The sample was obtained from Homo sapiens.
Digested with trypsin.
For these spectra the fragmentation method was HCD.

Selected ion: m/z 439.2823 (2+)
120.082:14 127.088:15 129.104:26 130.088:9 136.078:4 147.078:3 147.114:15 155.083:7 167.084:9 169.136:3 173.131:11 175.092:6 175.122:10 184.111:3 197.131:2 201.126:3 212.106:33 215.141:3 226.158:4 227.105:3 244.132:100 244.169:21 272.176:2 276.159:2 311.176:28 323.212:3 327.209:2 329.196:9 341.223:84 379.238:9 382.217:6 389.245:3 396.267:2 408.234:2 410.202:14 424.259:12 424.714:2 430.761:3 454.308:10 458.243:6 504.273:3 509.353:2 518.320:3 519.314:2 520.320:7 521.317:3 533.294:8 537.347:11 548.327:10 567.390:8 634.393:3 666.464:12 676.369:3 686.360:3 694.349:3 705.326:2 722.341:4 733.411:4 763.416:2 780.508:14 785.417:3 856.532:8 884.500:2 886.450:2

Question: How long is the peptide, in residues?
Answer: Its length is 8 residues.

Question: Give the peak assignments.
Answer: 147.114 -> y1, 244.169 -> y2, 341.223 -> y3, 454.308 -> y4, 567.390 -> y5, 666.464 -> y6, 780.508 -> y7, 212.106 -> b2, 311.176 -> b3, 424.259 -> b4, 537.347 -> b5, 129.104 -> y1-H2O, 130.088 -> y1-NH3, 226.158 -> y2-H2O, 323.212 -> y3-H2O, 520.320 -> b5-NH3, 184.111 -> a2, 396.267 -> a4, 509.353 -> a5, 327.209 -> internal-NVL

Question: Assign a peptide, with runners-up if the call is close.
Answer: PNVLLPPK [0.99]

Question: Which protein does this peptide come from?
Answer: N-alpha-acetyltransferase 16, NatA auxiliary subunit (NAA16, Q6N069), residues 2 to 9.

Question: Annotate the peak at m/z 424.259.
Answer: The ion b4 gives the peak at m/z 424.259; it corresponds to the first 4 residues (PNVL), charge 1+.

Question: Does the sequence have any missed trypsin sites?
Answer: It has none.